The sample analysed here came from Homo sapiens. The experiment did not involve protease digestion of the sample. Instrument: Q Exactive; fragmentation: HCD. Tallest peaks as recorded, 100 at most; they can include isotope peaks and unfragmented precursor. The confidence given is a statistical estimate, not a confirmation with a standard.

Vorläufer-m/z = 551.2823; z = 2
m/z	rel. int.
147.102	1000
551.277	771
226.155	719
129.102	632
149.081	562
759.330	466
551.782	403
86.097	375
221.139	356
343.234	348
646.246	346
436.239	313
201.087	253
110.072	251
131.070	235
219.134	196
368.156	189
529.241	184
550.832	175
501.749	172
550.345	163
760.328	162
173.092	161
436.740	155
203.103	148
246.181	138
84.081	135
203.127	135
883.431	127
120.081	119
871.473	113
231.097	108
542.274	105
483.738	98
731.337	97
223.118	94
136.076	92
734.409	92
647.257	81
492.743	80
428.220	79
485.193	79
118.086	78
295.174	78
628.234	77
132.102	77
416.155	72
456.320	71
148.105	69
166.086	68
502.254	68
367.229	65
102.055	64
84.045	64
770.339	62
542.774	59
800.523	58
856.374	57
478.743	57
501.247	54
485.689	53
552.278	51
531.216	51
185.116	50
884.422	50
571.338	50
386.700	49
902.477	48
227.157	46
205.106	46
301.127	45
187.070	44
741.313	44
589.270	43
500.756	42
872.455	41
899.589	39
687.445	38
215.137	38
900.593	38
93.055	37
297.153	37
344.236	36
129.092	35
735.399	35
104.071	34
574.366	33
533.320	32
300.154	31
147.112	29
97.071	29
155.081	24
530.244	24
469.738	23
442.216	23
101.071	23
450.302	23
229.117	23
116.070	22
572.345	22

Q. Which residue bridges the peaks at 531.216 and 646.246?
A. The match is aspartate (D): gap 115.030, residue mass 115.027.

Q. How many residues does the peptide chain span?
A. 9 amino acid residues.

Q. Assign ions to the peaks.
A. y1 = 118.086, y2 = 246.181, y3 = 343.234, y4 = 456.320, y5 = 571.338, y6 = 734.409, y7 = 871.473, y7²⁺ = 436.239, y8²⁺ = 500.756, b2 = 231.097, b3 = 368.156, b4 = 531.216, b5 = 646.246, b6 = 759.330, b7 = 856.374, b8²⁺ = 492.743, b5-H2O = 628.234, b6-H2O = 741.313, b8-H2O²⁺ = 483.738, a2 = 203.103, a6 = 731.337, prec-H2O²⁺ = 542.274, internal-HYD = 416.155, internal-HYDI = 529.241, imm E-H2O = 84.045, imm K-NH3 = 84.081, imm L/I = 86.097, imm E = 102.055, imm H = 110.072, imm Y = 136.076, y3 isotope = 344.236, y7²⁺ isotope = 436.740, internal-HYDI isotope = 530.244, prec-H2O²⁺ isotope = 542.774, y5 isotope = 572.345, b6 isotope = 760.328

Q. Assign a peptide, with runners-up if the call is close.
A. TEHYDIPKV
Confidence: 99%